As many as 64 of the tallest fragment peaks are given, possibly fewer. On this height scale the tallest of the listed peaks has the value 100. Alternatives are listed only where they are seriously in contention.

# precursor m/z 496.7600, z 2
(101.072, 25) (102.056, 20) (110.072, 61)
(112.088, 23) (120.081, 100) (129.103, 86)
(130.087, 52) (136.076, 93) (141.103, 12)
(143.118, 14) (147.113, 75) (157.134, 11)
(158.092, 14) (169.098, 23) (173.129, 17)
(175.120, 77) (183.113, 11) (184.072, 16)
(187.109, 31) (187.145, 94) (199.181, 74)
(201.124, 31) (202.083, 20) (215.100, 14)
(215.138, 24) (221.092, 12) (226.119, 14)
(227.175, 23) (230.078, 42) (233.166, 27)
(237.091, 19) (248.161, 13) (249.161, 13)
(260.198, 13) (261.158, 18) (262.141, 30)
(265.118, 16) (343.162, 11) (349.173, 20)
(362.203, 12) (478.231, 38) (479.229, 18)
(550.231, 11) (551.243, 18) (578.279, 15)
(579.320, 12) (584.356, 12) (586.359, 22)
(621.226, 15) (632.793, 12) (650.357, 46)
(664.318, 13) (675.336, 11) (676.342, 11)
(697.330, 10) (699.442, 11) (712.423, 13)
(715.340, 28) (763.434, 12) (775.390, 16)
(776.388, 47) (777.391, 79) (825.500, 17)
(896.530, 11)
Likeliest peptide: NDIAM[+15.9949]AITK
Reliability: confident, 99%
Modified residues: oxidation on M5 | Intensity explained: 22% | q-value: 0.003 | Protein: Nuclear transcription factor Y subunit gamma (NFYC, Q13952) | Measured neutral mass: 991.505 Da | Stretches of unproven order: N1-D2, M5-I7
Assignments:
(101.072, 25)(?) (102.056, 20)(?) (110.072, 61)(?)
(112.088, 23)(?) (120.081, 100)(?) (129.103, 86)(y1-H2O)
(130.087, 52)(y1-NH3) (136.076, 93)(?) (141.103, 12)(?)
(143.118, 14)(?) (147.113, 75)(y1) (157.134, 11)(?)
(158.092, 14)(?) (169.098, 23)(?) (173.129, 17)(?)
(175.120, 77)(?) (183.113, 11)(?) (184.072, 16)(?)
(187.109, 31)(?) (187.145, 94)(?) (199.181, 74)(?)
(201.124, 31)(?) (202.083, 20)(a2) (215.100, 14)(?)
(215.138, 24)(?) (221.092, 12)(?) (226.119, 14)(?)
(227.175, 23)(?) (230.078, 42)(b2) (233.166, 27)(?)
(237.091, 19)(?) (248.161, 13)(y2) (249.161, 13)(?)
(260.198, 13)(?) (261.158, 18)(?) (262.141, 30)(?)
(265.118, 16)(?) (343.162, 11)(b3) (349.173, 20)(?)
(362.203, 12)(?) (478.231, 38)(?) (479.229, 18)(?)
(550.231, 11)(?) (551.243, 18)(?) (578.279, 15)(?)
(579.320, 12)(y5) (584.356, 12)(?) (586.359, 22)(y6-CH4SO)
(621.226, 15)(?) (632.793, 12)(?) (650.357, 46)(y6)
(664.318, 13)(?) (675.336, 11)(?) (676.342, 11)(?)
(697.330, 10)(?) (699.442, 11)(y7-CH4SO) (712.423, 13)(?)
(715.340, 28)(?) (763.434, 12)(y7) (775.390, 16)(?)
(776.388, 47)(?) (777.391, 79)(?) (825.500, 17)(?)
(896.530, 11)(?)

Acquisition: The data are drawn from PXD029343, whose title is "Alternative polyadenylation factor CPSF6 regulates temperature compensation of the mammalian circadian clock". Taxonomy: Homo sapiens. Sample details: strain: U-2 OS; material: cells. Peptides were generated by digestion with trypsin. Spectra were acquired by HCD fragmentation; the instrument was Q Exactive HF.